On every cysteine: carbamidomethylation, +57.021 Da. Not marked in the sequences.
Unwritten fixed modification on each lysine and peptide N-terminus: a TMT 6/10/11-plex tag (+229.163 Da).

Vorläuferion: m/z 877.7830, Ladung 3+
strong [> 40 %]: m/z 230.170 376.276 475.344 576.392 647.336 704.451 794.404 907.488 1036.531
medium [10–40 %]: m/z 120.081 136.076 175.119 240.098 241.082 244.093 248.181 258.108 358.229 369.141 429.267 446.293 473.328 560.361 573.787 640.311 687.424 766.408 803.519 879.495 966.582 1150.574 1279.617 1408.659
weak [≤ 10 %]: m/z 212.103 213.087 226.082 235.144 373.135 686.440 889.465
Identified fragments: immonium F = 120.081, immonium Y = 136.076, int EN-H2O = 226.082, whole tag = 230.170, int EQ-H2O = 240.098, int EN = 244.093, int EQ = 258.108, b1 = 358.229, int ENE = 373.135, y1 = 376.276, b2 = 429.267, y2 = 475.344, y3 = 576.392, b3 = 647.336, y4-H2O = 686.440, y4-NH3 = 687.424, y4 = 704.451, a4 = 766.408, b4 = 794.404, y5 = 803.519, a5 = 879.495, b5 = 907.488, y6 = 966.582, b6 = 1036.531, b7 = 1150.574, b8 = 1279.617, b9 = 1408.659
Best match: QAW(diox)FIENEEQEYVQTVK (very likely, 90%)
Precursor error: +0.1 ppm; Explained intensity: 82%; Source protein: Annexin A1 (ANXA1, P04083); Precursor neutral mass: 2630.327 Da; Order taken from the database: Q10-E11

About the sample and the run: Sample source (organism): Homo sapiens. Sample conditions: material: lung tissue; clinical group: never-smoker lung adenocarcinoma without EGFR or ALK alteration; extract: tryptic peptides, high-pH reversed-phase fraction, global proteome; fraction: 7. The protease used was trypsin. Acquisition details: instrument Q Exactive, fragmentation HCD.